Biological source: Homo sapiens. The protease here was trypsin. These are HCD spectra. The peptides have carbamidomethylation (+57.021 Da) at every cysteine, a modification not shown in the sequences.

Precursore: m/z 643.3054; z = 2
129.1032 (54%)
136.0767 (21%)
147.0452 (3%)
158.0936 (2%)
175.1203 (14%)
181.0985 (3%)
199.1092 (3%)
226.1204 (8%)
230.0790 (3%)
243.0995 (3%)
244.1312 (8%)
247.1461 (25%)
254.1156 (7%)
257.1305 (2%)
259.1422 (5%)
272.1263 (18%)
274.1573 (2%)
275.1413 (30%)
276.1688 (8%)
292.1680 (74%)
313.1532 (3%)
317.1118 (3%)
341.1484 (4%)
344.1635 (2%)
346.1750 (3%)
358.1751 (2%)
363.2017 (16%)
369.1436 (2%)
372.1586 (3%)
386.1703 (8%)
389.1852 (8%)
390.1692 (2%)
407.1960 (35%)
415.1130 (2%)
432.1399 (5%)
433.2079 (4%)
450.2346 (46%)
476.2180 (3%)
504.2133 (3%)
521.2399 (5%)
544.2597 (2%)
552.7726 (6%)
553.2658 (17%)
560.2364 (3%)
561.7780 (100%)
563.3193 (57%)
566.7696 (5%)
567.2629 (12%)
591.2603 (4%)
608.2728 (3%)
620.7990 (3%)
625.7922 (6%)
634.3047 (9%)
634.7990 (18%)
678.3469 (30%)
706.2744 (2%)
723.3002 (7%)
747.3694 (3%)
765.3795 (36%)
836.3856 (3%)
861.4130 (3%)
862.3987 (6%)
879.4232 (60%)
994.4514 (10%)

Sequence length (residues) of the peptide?
Length: 11 residues.

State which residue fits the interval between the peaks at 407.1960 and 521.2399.
The two peaks differ by 114.0439; this matches asparagine (N), residue mass 114.0429.

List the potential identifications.
#1 YKN[Deamidated]NSDISSTR (high, 99%)

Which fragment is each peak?
y1 (175.1203) | y2 (276.1688) | y3 (363.2017) | y4 (450.2346) | y5 (563.3193) | y6 (678.3469) | y7 (765.3795) | y8 (879.4232) | y9 (994.4514) | y10²⁺ (561.7780) | b2 (292.1680) | b3 (407.1960) | b4 (521.2399) | b5 (608.2728) | b6 (723.3002) | b7 (836.3856) | y1-NH3 (158.0936) | y2-NH3 (259.1422) | y3-NH3 (346.1750) | y4-NH3 (433.2079) | y7-H2O (747.3694) | y8-H2O (861.4130) | y8-NH3 (862.3987) | y10-H2O²⁺ (552.7726) | y10-NH3²⁺ (553.2658) | b2-H2O (274.1573) | b2-NH3 (275.1413) | b3-H2O (389.1852) | b3-NH3 (390.1692) | b4-NH3 (504.2133) | b6-NH3 (706.2744) | precursor-H2O²⁺ (634.3047) | precursor-NH3²⁺ (634.7990) | internal N[Deamidated]N (230.0790) | internal KN[Deamidated] (244.1312) | internal N[Deamidated]NS (317.1118) | internal KN[Deamidated]N (358.1751) | internal N[Deamidated]NSD (432.1399) | imm Y (136.0767)

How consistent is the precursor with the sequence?
m/z calculated: 643.3046. Resulting error: +1.3 ppm.

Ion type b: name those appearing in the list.
b2, b3, b4, b5, b6 and b7.